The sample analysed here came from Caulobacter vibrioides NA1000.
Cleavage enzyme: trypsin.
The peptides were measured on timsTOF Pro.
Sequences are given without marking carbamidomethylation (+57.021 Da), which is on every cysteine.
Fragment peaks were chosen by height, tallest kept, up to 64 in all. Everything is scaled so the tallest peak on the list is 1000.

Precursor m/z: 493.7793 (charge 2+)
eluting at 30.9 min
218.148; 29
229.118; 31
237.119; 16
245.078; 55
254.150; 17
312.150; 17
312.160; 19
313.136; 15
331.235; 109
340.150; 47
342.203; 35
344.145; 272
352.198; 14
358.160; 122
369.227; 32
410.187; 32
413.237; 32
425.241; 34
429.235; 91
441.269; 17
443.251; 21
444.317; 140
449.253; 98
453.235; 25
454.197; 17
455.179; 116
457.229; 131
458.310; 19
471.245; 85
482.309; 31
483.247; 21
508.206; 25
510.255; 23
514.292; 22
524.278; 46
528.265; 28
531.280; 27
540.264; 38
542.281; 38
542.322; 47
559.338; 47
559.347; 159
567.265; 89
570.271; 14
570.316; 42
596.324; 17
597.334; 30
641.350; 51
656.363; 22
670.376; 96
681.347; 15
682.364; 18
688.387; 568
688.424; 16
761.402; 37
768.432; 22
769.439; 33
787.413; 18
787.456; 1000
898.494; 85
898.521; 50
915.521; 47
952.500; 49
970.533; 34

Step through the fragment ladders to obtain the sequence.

Precursor at m/z 493.7793 and 2+, hence neutral mass 985.544 Da.

y series, C-terminal residue first, counted from water plus a proton (19.018):
y2 218.148: +199.130 = a gap that fits A + K (order open)
y3 331.235: +113.087 = L/I
y4 444.317: +113.082 = L/I
y5 559.347: +115.030 = D
y6 688.387: +129.040 = E
y7 787.456: +99.069 = V
y8 915.521: +128.065 = Q
Last y ion to MH+: 71.03 = A

Reading, N- to C-terminus: AQVEDLL[199.130] (unresolved stretches are given as masses). Any L could be I.

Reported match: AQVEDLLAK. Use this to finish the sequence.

AK weighs 199.132, for the gap of 199.130.
The peptide's calculated mass is 985.544 Da.

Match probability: 0.99
Interpreted peaks:
218.148: y2
229.118: int(VE)
245.078: int(ED)
331.235: y3
340.150: int(EDL-H2O)
342.203: int(DLL)
344.145: int(VED)
358.160: int(EDL)
413.237: int(DLLA)
444.317: y4
449.253: y8-H2O++
457.229: int(VEDL)
471.245: int(EDLL)
542.322: y5-NH3
559.347: y5
670.376: y6-H2O
688.387: y6
769.439: y7-H2O
787.456: y7
898.494: y8-NH3
915.521: y8